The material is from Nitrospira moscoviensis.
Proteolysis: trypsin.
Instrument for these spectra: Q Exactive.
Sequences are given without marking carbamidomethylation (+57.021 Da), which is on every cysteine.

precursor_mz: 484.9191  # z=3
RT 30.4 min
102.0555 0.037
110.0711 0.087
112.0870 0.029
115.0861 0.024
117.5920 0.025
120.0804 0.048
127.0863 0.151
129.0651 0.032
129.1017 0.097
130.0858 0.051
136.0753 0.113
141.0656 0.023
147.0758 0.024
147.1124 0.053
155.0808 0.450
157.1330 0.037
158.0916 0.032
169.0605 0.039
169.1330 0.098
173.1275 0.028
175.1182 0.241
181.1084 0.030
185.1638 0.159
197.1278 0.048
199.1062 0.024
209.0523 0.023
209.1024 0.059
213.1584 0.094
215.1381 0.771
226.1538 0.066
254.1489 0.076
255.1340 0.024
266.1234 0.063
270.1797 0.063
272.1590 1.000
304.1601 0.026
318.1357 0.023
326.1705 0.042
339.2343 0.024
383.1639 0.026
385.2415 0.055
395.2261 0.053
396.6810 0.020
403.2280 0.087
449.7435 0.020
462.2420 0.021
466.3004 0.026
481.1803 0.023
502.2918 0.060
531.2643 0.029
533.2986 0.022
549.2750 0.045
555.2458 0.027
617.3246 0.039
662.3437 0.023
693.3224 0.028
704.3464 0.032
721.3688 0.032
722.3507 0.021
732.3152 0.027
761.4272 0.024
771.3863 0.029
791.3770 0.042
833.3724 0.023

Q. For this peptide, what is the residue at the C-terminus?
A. R (arginine).

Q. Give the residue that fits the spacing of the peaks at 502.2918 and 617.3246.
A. The spacing of 115.0328 matches aspartate (D), whose residue mass is 115.0269.

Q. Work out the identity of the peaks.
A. 175.1182 (y1) | 110.0711 (imm. H) | 403.2280 (y3) | 266.1234 (b3) | 502.2918 (y4) | 549.2750 (b6) | 617.3246 (y5) | 102.0555 (imm. E) | 704.3464 (y6) | 158.0916 (y1-NH3) | 129.0651 (b2) | 531.2643 (b6-H2O) | 112.0870 (imm. R-NH3) | 304.1601 (y2) | 462.2420 (b5)

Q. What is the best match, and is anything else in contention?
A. AGHPVSISSDVVER
Probability: 0.99

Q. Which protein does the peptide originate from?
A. Uncharacterized protein (NITMOv2_1264, A0A0K2GAR3), residues 75 to 88.